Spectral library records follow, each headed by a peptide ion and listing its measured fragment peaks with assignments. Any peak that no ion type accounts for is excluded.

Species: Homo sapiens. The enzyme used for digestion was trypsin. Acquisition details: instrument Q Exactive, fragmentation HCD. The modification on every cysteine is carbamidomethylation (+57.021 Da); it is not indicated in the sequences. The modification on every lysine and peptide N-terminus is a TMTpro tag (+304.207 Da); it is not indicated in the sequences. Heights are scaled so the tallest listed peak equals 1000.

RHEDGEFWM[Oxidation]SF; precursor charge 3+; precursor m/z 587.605
{102.06, 50} "Imm-E"
{110.07, 178} "Imm-H"
{120.08, 1000} "Imm-F"
{159.09, 998} "Imm-W"
{166.09, 541} "y1"
{207.08, 41} "int M[Oxidation]S-28"
{235.07, 58} "int M[Oxidation]S"
{235.11, 131} "y2-18"
{253.12, 255} "y2"
{305.21, 60} "cleaved tag"
{364.21, 35} "b3(2+)"
{382.14, 32} "y3-18"
{413.21, 35} "b4-17(2+)"
{421.72, 262} "b4(2+)"
{441.72, 28} "b5-17(2+)"
{450.24, 63} "b5(2+)"
{461.31, 34} "b1"
{506.24, 79} "b6-17(2+)"
{514.76, 670} "b6(2+)"
{681.33, 105} "b8(2+)"
{842.44, 123} "b4"
{1000.51, 66} "a6"
{1011.48, 39} "b6-17"
{1028.51, 161} "b6"
{1147.58, 123} "a7"
{1175.58, 121} "b7"
Conf.: 0.99

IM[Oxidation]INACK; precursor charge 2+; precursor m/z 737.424
{305.21, 576} "cleaved tag"
{390.30, 954} "a1"
{418.30, 1000} "b1"
{451.32, 389} "y1"
{501.34, 397} "b2-64"
{565.33, 222} "b2"
{611.35, 427} "y2"
{614.42, 215} "b3-64"
{650.42, 63} "a3"
{678.42, 105} "b3"
{682.39, 322} "y3"
{705.42, 580} "prec-64(2+)"
{728.46, 235} "b4-64"
{779.40, 46} "y4-17"
{792.46, 74} "b4"
{796.43, 326} "y4"
{799.50, 154} "b5-64"
{909.52, 141} "y5"
{959.53, 76} "b6-64"
{992.55, 386} "y6-64"
{1056.55, 75} "y6"
Conf.: 0.99

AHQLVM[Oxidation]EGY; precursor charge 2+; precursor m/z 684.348
{101.07, 413} "Imm-Q"
{110.07, 196} "Imm-H"
{136.08, 135} "Imm-Y"
{182.08, 129} "y1"
{239.10, 71} "y2"
{305.21, 82} "cleaved tag"
{334.11, 108} "int M[Oxidation]EG"
{348.26, 95} "a1"
{369.22, 45} "b4-17(2+)"
{376.25, 452} "b1"
{377.73, 650} "b4(2+)"
{427.26, 130} "b5(2+)"
{485.32, 191} "a2"
{500.78, 65} "b6(2+)"
{513.31, 1000} "b2"
{613.37, 121} "a3"
{641.37, 510} "b3"
{726.46, 70} "a4"
{754.45, 235} "b4"
{853.52, 82} "b5"
Conf.: 0.99